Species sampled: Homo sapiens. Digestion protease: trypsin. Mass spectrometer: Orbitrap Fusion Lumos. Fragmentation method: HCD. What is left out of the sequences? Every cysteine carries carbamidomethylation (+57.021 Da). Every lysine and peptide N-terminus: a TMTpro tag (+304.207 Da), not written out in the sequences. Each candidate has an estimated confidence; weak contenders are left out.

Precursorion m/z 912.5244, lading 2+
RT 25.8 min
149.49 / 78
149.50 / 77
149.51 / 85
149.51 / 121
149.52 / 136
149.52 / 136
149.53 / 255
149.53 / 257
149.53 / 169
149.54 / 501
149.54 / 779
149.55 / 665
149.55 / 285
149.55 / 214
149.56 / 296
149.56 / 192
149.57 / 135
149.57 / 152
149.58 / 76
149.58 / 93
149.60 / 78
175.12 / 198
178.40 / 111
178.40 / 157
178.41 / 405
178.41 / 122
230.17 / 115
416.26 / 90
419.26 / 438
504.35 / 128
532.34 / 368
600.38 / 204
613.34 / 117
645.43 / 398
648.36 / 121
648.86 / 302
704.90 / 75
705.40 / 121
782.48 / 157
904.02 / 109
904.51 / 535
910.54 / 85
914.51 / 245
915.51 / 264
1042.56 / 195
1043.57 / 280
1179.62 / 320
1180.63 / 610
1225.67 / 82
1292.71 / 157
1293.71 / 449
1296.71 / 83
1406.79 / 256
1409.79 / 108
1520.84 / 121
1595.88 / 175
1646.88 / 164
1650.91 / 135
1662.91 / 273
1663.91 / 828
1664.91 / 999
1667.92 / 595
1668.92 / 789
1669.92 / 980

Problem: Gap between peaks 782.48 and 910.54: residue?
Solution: The spacing of 128.06 matches glutamine (Q), whose residue mass is 128.06.

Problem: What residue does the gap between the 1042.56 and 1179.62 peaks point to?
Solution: Taking the difference yields 137.06, in agreement with histidine (H), residue mass 137.06.

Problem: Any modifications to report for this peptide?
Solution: No modification to report.

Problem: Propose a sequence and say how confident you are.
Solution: NILHQGQEAILQR [99%]

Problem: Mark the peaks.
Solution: b_1 = 419.26, b_3 = 645.43, b_2 = 532.34, y_10 = 1179.62, y_8+i = 915.51, y_8 = 914.51, y_5 = 600.38, y_1 = 175.12, y_9 = 1042.56, b_4 = 782.48, y_11 = 1292.71, a_2 = 504.35, b_10²⁺+i = 705.40, b_9²⁺ = 648.36, parent-NH3²⁺ = 904.02, y_3 = 416.26, b_5 = 910.54, b_10²⁺ = 704.90

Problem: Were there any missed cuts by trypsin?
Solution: No missed sites.

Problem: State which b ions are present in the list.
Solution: b1, b2, b3, b4, b5, b9 and b10.